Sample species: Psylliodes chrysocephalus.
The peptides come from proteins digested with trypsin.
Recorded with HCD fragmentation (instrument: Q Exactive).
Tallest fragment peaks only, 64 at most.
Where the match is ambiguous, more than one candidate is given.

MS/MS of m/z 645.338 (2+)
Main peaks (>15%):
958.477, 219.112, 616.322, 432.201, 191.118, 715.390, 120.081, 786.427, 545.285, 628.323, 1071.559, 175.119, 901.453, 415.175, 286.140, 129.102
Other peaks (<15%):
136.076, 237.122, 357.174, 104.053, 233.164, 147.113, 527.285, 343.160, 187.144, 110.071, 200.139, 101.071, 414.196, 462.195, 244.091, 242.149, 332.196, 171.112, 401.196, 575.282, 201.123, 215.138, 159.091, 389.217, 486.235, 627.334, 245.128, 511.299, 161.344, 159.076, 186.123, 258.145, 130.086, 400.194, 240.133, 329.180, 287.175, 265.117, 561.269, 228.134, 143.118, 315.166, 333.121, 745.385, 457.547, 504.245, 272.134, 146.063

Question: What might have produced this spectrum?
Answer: AFIGDAVALPC[+57.0215]R
Probability correct: 99%

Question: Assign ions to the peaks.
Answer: y1 +R at 175.119 | y3 +PC[+57.0215] at 432.201 | y4 +L at 545.285 | y5 +A at 616.322 | y6 +V at 715.390 | y7 +A at 786.427 | y8 +D at 901.453 | y9 +G at 958.477 | y10 +I at 1071.559 | b2 +AF at 219.112 | b3 +I at 332.196 | b4 +G at 389.217 | b5 +D at 504.245 | b6 +A at 575.282 | b8 +VA at 745.385 | y3-NH3 at 415.175 | b5-H2O at 486.235 | a2 at 191.118 | internal-IG-CO at 143.118 | internal-IG at 171.112 | internal-AVA at 242.149 | internal-GDA at 244.091 | internal-IGD at 286.140 | internal-GDAV at 343.160 | internal-IGDA at 357.174 | imm. F at 120.081

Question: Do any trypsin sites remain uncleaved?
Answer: Zero.

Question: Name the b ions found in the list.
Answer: b2, b3, b4, b5, b6 and b8.

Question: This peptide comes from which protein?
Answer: Uncharacterized protein (PSYICH_LOCUS13786, A0A9P0GEU1), residues 29 to 40.

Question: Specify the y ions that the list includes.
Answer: y1, y3, y4, y5, y6, y7, y8, y9 and y10.